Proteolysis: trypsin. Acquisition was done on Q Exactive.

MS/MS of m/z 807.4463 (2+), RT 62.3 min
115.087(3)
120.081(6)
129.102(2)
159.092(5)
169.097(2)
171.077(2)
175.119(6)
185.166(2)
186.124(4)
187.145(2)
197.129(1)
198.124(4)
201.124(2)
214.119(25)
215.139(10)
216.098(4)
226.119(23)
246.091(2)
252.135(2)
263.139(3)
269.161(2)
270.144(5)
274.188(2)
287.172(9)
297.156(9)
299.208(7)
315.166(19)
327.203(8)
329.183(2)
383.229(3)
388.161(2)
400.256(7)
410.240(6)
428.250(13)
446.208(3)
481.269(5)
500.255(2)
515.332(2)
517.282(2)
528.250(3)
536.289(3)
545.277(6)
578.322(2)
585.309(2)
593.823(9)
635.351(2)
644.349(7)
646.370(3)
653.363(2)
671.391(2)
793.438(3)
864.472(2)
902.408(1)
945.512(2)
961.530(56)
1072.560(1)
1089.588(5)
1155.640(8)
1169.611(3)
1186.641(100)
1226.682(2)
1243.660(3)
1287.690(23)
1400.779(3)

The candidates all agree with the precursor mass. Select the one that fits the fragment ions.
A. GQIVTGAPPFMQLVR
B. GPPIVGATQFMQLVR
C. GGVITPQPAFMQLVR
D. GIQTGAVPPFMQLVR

GGVITPQPAFMQLVR, labeled C. b and y ions matched to peaks: 5 for A, 6 for B, 18 for C and 5 for D.

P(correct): 0.99
Fragment matches: imm(F) 120.081, int(PA) 169.097, y1 175.119, a3 186.124, int(IT-CO) 187.145, int(IT-H2O) 197.129, int(PQ-CO) 198.124, b3 214.119, int(IT) 215.139, int(PQ) 226.119, y2 274.188, int(QPA) 297.156, a4 299.208, b4 327.203, a5 400.256, b5-H2O 410.240, b5 428.250, y8 2+ 481.269, y4 515.332, y10-NH3 2+ 585.309, y10 2+ 593.823, b7-H2O 635.351, y11 2+ 644.349, y5 646.370, b7 653.363, y6 793.438, y7 864.472, y8 961.530, y9-NH3 1072.560, y9 1089.588, y10-NH3 1169.611, y10 1186.641, y11 1287.690, y12 1400.779